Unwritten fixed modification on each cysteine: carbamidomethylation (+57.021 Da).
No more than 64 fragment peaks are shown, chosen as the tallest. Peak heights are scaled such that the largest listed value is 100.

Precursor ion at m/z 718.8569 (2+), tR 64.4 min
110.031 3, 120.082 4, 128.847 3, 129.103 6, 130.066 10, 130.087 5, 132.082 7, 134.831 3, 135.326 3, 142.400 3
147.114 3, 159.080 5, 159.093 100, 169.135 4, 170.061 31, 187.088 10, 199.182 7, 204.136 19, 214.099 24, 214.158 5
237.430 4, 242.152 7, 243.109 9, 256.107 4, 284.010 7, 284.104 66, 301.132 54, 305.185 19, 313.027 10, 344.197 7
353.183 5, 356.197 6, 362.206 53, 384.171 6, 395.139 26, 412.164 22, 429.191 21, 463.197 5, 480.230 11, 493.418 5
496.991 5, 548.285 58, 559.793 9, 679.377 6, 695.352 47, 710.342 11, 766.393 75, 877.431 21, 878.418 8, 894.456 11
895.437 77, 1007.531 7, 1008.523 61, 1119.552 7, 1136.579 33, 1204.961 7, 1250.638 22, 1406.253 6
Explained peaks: {"120.082": "imm(F)", "129.103": "y1-H2O", "130.087": "y1-NH3", "147.114": "y1", "159.093": "imm(W)", "204.136": "y2", "214.158": "int QL-CO", "242.152": "int QL", "243.109": "int NQ", "284.104": "b2-NH3", "301.132": "b2", "305.185": "y3", "344.197": "y4-H2O", "356.197": "int NQL", "362.206": "y4", "412.164": "b3-NH3", "429.191": "b3", "548.285": "y5", "559.793": "y10-H2O^2", "695.352": "y6", "710.342": "parent-NH3^2", "766.393": "y7", "877.431": "y8-H2O", "878.418": "y8-NH3", "895.437": "y8", "1008.523": "y9", "1119.552": "y10-NH3", "1136.579": "y10", "1250.638": "y11"}
Best candidate: WNQLQ[+0.9840]AFWGTGK
Certainty: 99%
PTMs: deamidation on Q5
Precursor mass error: +7.5 ppm
Matched intensity: 78%
Bond coverage: 11 of 11
Protein's organism: Homo sapiens
Neutral mass: 1435.699 Da
Order not shown by the fragments: none

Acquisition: The sample comes from Homo sapiens. The digest was prepared with trypsin. The experiment used HCD for fragmentation.